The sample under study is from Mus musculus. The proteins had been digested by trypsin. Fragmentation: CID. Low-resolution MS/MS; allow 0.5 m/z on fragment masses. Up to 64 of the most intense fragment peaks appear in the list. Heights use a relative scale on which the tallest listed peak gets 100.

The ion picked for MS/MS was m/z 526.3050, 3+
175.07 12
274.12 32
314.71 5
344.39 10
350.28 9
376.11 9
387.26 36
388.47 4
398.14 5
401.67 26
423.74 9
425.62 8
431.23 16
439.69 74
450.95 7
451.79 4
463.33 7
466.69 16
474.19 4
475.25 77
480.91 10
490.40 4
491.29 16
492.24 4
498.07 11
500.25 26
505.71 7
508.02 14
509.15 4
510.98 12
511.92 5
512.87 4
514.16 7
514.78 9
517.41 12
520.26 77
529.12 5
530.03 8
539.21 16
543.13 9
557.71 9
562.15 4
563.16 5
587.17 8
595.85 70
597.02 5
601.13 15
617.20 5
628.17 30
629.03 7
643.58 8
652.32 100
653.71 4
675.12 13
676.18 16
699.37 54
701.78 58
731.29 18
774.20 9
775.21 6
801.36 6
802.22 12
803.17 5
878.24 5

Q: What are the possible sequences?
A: (tmt)-GSGVSNFAQLIVR (prob. 0.99)

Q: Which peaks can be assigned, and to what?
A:
y1 175.07
y2 274.12
y5²⁺ 314.71
y6²⁺ 350.28
y3 387.26
y7²⁺ 423.74
b3 431.23
b7²⁺ 439.69
b8²⁺ 475.25
y8²⁺ 480.91
y4 500.25
precursor-H2O³⁺ 520.26
b9²⁺ 539.21
b10²⁺ 595.85
b5 617.20
b11²⁺ 652.32
y6 699.37
b12²⁺ 701.78
b6 731.29

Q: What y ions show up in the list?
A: y1, y2, y3, y4, y5, y6, y7 and y8.